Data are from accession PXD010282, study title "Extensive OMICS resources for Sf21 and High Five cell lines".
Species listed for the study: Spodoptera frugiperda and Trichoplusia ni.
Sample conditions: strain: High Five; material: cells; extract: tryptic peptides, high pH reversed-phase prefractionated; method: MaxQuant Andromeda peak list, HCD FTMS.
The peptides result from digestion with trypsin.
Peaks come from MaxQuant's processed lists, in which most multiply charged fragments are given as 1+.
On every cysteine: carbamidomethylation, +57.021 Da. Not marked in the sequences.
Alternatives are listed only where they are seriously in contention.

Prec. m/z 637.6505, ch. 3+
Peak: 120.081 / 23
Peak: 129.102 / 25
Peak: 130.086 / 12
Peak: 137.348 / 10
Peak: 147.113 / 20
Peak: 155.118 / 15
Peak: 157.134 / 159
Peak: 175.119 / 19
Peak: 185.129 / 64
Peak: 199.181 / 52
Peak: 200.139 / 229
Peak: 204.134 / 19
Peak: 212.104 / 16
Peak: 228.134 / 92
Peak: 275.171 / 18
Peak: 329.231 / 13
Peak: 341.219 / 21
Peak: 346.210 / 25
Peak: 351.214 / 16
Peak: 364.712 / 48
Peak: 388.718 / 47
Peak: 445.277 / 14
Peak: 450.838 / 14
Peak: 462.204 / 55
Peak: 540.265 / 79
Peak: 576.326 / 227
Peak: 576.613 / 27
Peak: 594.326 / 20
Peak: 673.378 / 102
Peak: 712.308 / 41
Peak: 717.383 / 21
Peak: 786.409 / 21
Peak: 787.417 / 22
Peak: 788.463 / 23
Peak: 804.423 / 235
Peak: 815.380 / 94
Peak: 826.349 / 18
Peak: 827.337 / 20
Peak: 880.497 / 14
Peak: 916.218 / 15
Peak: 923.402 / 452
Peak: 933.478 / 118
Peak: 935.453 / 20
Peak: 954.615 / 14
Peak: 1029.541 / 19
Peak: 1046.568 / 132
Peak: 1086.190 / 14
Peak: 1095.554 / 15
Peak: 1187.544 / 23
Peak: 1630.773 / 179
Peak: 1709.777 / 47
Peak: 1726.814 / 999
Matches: {"ALPPRPQPMPNGDMFSR": 0.90}
Formula: C83H131N25O23S2; Calculated mass: 1909.9291 Da; Matched intensity: 60%; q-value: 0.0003; Source protein: RNA-binding protein 4.1-like isoform X1 (LOC113504925, A0A7E5WR67); Position in protein: 236-252; Order not fixed by the main ion series: A1-L2, P4-M9, G12-D13, M14-S16
Peak identities:
immonium F 120.081
a2 157.134
y1 175.119
b2 185.129
internal PN 212.104
internal PPR 351.214
y8^2 462.204
y4 540.265
internal PPRPQ 576.326
internal PPRPQP 673.378
y6 712.308
y14^2 815.380
y7 826.349
y8 923.402
y15-NH3 1709.777
y15 1726.814